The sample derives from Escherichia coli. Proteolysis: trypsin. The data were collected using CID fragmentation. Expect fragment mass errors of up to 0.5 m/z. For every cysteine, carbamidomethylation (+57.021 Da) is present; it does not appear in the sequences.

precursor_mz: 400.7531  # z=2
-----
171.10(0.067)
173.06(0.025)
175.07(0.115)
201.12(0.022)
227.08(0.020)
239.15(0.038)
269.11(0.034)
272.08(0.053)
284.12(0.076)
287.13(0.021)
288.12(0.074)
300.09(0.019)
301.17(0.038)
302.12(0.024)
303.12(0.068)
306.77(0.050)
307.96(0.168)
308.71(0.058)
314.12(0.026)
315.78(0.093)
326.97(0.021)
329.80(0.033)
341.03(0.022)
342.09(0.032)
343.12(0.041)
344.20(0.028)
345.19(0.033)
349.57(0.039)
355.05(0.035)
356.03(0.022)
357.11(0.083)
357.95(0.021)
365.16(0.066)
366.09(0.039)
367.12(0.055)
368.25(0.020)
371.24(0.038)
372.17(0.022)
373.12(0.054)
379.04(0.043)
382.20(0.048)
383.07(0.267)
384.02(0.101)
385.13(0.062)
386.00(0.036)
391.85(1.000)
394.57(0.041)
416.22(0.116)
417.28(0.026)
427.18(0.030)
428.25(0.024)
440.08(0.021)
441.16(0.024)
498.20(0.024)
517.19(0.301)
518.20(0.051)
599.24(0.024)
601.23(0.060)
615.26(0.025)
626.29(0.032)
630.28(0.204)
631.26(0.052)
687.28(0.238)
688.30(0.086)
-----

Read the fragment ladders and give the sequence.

The precursor, m/z 400.7531 with charge state 2+, has neutral mass 799.492 Da.

y series, reading in from the C-terminus, initial value water plus a proton (19.018):
y1 175.07: +156.05 = R
y2 303.12: +128.05 = K/Q
y3 416.22: +113.10 = L/I
y4 517.19: +100.97 = T
y5 630.28: +113.09 = L/I
y6 687.28: +57.00 = G
From the final y ion to the whole peptide (MH+): 113.22 = L/I

b series from the N-terminal end, starting value H+ (1.007):
b2 171.10: +170.09 = tentatively A + V, or G + L/I, order unknown
b3 284.12: +113.02 = L/I
b5 498.20: +214.08 = tentatively D + V, or L/I + T, order unknown
b6 626.29: +128.09 = K/Q
Mass difference, last b ion to MH+ minus H2O: 156.20 = R

The matching sequence is IGLTLQR, which has a calculated mass of 799.492 Da. The steps do not tell L from I or K from Q, so the letters chosen there are not shown by the ladders.

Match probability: 99%
Interpreted peaks: y1 at 175.07, y2 at 303.12, y3 at 416.22, y4 at 517.19, y5 at 630.28, y5 2+ at 315.78, y6 at 687.28, b2 at 171.10, b3 at 284.12, b5 at 498.20, b6 at 626.29, b4-H2O at 367.12, p-H2O 2+ at 391.85, y3 M+1 at 417.28, y4 M+1 at 518.20, y5 M+1 at 631.26, y6 M+1 at 688.30